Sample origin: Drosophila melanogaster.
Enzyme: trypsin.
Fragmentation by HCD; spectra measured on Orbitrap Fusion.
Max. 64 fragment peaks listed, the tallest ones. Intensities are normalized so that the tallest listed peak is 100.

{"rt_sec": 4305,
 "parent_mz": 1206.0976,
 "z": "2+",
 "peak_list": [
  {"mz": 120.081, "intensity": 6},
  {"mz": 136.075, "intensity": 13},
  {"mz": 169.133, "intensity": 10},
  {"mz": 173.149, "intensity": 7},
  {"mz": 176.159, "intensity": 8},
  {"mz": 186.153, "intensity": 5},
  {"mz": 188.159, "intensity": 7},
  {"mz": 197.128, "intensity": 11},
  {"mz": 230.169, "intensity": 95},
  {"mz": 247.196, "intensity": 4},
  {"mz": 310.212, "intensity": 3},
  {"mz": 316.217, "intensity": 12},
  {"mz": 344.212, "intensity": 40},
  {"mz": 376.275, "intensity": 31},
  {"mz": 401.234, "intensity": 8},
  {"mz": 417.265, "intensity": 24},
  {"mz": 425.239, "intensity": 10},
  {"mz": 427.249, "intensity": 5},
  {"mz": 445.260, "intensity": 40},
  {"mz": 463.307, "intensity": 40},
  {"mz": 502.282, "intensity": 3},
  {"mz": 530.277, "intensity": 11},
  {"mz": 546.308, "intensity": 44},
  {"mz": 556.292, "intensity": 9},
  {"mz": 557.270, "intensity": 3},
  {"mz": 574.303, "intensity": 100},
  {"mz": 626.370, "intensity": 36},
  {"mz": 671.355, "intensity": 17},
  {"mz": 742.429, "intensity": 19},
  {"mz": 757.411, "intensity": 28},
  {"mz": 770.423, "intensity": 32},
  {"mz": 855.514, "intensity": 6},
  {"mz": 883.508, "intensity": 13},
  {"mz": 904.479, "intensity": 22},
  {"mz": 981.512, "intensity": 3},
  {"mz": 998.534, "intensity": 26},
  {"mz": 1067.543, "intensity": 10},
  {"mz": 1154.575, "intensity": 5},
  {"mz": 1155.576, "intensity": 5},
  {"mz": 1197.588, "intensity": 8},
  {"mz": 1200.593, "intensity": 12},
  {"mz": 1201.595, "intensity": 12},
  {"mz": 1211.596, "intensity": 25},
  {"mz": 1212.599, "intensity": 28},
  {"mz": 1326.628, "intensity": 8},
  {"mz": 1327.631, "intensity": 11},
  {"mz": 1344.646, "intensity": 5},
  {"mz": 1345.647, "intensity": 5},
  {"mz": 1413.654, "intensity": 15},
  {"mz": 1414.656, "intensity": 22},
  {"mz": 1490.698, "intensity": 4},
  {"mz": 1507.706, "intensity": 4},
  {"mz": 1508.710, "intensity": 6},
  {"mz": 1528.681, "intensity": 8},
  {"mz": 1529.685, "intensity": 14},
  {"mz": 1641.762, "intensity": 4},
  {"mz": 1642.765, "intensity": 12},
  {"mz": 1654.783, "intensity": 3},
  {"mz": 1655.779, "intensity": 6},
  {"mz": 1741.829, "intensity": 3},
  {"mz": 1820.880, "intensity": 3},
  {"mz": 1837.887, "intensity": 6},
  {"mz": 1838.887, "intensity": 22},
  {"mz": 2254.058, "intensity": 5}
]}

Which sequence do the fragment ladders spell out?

From precursor m/z 1206.0976 and charge 2+, the neutral mass comes to 2410.181 Da.

y series (read from the C-terminus; start 19.018, water plus a proton):
y1 376.275: +357.257 = K(+229.16)
y2 463.307: +87.032 = S
y3 626.370: +163.063 = Y
y4 757.411: +131.041 = M
y5 904.479: +147.068 = F
y6 1067.543: +163.064 = Y
y7 1154.575: +87.032 = S
y8 1211.596: +57.021 = G
y9 1326.628: +115.032 = D
y10 1413.654: +87.026 = S
y11 1528.681: +115.027 = D
y12 1641.762: +113.081 = L/I
y14 1837.887: +196.125 = a gap that may be P + V (this step gives no order)
Whole peptide (MH+) minus the last y ion: 573.30 = a gap, not read here

For the b series, read from the N-terminus and start from a proton (1.007):
b1 344.212: +343.205 = N with the terminal +229.16
b2 445.260: +101.048 = T
b3 574.303: +129.043 = E
b4 671.355: +97.052 = P
b5 770.423: +99.068 = V
b6 883.508: +113.085 = L/I
b7 998.534: +115.026 = D
b9 1200.593: +202.059 = a gap that may be A + M, or D + S (this step gives no order)
b11 1344.646: +144.053 = a gap that may be G + S (this step gives no order)
b12 1507.706: +163.060 = Y
b13 1654.783: +147.077 = F

Peptide matched to the spectrum: (tmt)-NTEPVLDSDGSYFMYSK(tmt), computed mass 2410.177 Da. The mass differences alone cannot distinguish L from I.

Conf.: near certain, 99%
Peak assignments: 120.081: immonium F; 136.075: immonium Y; 169.133: PV-CO internal; 197.128: PV internal; 230.169: intact tag; 310.212: PVL internal; 316.217: a1; 344.212: b1; 376.275: y1; 417.265: a2; 425.239: PVLD internal; 427.249: b2-H2O; 445.260: b2; 463.307: y2; 546.308: a3; 556.292: b3-H2O; 574.303: b3; 626.370: y3; 671.355: b4; 742.429: a5; 757.411: y4; 770.423: b5; 855.514: a6; 883.508: b6; 904.479: y5; 981.512: b7-NH3; 998.534: b7; 1067.543: y6; 1154.575: y7; 1155.576: y7 iso1; 1197.588: parent-NH3²⁺; 1200.593: b9; 1201.595: b9 iso1; 1211.596: y8; 1212.599: y8 iso1; 1326.628: y9; 1327.631: b11-NH3; 1344.646: b11; 1345.647: b11 iso1; 1413.654: y10; 1414.656: y10 iso1; 1507.706: b12; 1508.710: b12 iso1; 1528.681: y11; 1529.685: y11 iso1; 1641.762: y12; 1654.783: b13; 1837.887: y14